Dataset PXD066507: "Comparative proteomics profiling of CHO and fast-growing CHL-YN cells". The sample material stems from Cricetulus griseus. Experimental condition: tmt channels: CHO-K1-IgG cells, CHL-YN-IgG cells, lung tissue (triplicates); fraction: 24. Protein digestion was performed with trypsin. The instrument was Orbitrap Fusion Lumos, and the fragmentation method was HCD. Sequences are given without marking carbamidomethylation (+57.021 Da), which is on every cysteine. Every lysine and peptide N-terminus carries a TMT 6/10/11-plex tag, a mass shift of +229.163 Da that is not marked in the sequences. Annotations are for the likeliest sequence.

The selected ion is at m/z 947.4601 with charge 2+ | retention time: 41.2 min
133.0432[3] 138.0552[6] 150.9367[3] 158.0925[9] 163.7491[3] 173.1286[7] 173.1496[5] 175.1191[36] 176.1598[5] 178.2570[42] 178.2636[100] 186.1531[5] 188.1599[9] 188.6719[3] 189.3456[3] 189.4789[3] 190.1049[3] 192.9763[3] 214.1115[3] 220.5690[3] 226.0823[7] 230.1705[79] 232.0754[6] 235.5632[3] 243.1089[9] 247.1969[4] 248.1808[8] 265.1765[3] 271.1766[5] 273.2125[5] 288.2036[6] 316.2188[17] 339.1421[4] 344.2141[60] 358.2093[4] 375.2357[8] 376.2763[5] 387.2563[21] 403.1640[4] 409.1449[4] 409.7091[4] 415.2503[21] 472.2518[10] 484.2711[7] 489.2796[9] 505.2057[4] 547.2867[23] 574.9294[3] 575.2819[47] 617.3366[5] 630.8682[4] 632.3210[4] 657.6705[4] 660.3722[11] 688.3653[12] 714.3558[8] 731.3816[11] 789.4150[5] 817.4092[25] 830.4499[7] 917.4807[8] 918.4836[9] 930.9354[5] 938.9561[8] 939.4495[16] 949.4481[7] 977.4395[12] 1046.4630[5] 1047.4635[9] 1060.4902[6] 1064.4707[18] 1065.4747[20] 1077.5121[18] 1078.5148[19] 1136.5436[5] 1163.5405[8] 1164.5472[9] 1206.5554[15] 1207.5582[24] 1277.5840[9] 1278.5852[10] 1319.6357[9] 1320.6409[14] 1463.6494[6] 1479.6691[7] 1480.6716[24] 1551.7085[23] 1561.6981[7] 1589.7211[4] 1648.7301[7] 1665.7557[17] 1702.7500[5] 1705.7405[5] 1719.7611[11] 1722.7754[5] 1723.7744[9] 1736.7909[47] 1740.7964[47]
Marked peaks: 175.1191 = y1 +R, 288.2036 = y2 +I, 375.2357 = y3 +S, 489.2796 = y4 +N, 617.3366 = y5 +Q, 731.3816 = y6 +N, 830.4499 = y7 +V, 917.4807 = y8 +S, 1077.5121 = y9 +C, 1206.5554 = y10 +E, 1319.6357 = y11 +I, 1479.6691 = y12 +C, 344.2141 = b1 +N, 415.2503 = b2 +A, 575.2819 = b3 +C, 688.3653 = b4 +I, 817.4092 = b5 +E, 977.4395 = b6 +C, 1064.4707 = b7 +S, 1163.5405 = b8 +V, 1277.5840 = b9 +N, 158.0925 = y1-NH3, 271.1766 = y2-NH3, 358.2093 = y3-NH3, 472.2518 = y4-NH3, 714.3558 = y6-NH3, 1060.4902 = y9-NH3, 1046.4630 = b7-H2O, 316.2188 = a1, 387.2563 = a2, 547.2867 = a3, 660.3722 = a4, 789.4150 = a5, 949.4481 = a6, 938.9561 = prec-NH3²⁺, 403.1640 = int. CIE, 133.0432 = immonium C(cam), 230.1705 = cleaved tag, 918.4836 = y8 isotope, 939.4495 = prec-NH3²⁺ isotope, 1065.4747 = b7 isotope, 1078.5148 = y9 isotope, 1164.5472 = b8 isotope, 1278.5852 = b9 isotope, 1320.6409 = y11 isotope
Likeliest peptide: NACIECSVNQNSIR
Chance of being right: 99%
Modifications: only the fixed ones | Molecular formula: C72[13C]4H129N24[15N]O27S2 | Calculated mass: 1892.9036 Da | Error: +1.1 ppm | Cleavages seen: 13 of 13 | Measured neutral mass: 1892.906 Da | Order not fixed by the main ion series: none